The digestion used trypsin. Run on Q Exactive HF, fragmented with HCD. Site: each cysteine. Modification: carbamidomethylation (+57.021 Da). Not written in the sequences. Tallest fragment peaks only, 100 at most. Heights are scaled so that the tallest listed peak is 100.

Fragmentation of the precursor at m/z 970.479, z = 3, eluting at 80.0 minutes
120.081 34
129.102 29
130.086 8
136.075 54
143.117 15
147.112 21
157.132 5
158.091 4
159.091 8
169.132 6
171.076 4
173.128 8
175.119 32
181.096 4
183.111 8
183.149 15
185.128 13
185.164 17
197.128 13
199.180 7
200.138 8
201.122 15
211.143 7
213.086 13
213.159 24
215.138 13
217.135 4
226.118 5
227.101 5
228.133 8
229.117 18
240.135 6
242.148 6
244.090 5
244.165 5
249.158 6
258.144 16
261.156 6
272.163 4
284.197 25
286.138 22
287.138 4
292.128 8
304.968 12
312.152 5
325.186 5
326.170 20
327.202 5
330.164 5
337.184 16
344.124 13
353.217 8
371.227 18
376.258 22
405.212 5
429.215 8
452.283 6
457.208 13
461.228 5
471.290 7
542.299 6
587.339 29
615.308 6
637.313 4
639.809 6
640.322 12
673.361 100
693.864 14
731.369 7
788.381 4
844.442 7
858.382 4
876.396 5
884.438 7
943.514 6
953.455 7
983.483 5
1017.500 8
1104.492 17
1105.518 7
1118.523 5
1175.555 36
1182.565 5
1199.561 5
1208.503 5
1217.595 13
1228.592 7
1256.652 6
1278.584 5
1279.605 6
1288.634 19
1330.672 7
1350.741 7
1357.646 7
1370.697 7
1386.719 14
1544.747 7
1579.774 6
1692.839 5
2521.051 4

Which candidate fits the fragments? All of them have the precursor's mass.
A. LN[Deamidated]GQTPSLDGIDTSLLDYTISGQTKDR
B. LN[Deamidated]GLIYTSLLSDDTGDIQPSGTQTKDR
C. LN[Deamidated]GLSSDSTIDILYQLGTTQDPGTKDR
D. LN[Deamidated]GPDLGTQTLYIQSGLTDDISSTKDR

It's C: LN[Deamidated]GLSSDSTIDILYQLGTTQDPGTKDR. Matching b and y ions: 3 for A, 4 for B, 16 for C and 4 for D.

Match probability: 0.95
Labelled peaks:
ion	m/z
Imm-Y	136.08
y1-17	158.09
y1	175.12
a2	201.12
b2	229.12
a3	258.14
b3	286.14
int(TID-18)	312.15
int(TID)	330.16
y6(2+)	337.18
int(LYQ)	405.21
y6	673.36
y7	788.38
b9-18	858.38
b9	876.40
y9	1017.50
b11	1104.49
y10	1118.52
y11	1175.56
b12-18	1199.56
b12	1217.60
y12	1288.63
b13	1330.67
y14	1579.77
y15	1692.84